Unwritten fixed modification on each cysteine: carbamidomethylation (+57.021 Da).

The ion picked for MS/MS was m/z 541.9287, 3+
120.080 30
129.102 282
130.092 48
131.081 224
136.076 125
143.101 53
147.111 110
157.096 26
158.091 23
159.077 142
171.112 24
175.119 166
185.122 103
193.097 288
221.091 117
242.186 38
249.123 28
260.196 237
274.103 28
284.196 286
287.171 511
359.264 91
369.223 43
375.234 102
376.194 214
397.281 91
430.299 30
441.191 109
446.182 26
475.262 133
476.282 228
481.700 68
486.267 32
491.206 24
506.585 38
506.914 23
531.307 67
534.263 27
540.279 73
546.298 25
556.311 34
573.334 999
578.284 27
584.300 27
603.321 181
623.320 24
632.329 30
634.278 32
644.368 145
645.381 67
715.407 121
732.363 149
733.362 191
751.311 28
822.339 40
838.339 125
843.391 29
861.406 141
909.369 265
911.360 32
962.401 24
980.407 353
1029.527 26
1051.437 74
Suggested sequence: SADSPHGDAAAAPTTVR - confident, 99%
Modifications: none
Calculated monoisotopic mass: 1622.7649 Da
Precursor error: -0.4 ppm
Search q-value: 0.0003
Protein match: Oxygen-dependent coproporphyrinogen-III oxidase, chloroplastic (GSMUA_193620.1, A0A804IFZ6)
Precursor neutral mass: 1622.764 Da
Order not fixed by the main ion series: S1-A2, P5-H6, G7-A9, T15-V16
Explained peaks: 573.334 y5 | 287.171 y5^2+ | 980.407 b11 | 909.369 b10 | 476.282 y4 | 131.081 a2 | 733.362 y15^2+ | 175.119 y1 | 644.368 y6 | 159.077 b2 | 838.339 b9 | 715.407 y7 | 375.234 y3 | 1051.437 b12 | 481.700 b11-H2O^2+ | 556.311 y5-NH3 | 632.329 y13^2+ | 274.103 b3 | 446.182 b10-H2O^2+ | 1029.527 y11 | 623.320 y13-H2O^2+ | 962.401 b11-H2O | 158.091 y1-NH3

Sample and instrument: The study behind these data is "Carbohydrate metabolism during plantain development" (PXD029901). The sample material stems from Musa AAB Group. The sample: material: fruit pulp; extract: phenol extraction, ammonium acetate precipitation, tryptic digest. Digestion enzyme: trypsin. Tandem mass spectra were obtained on Q Exactive.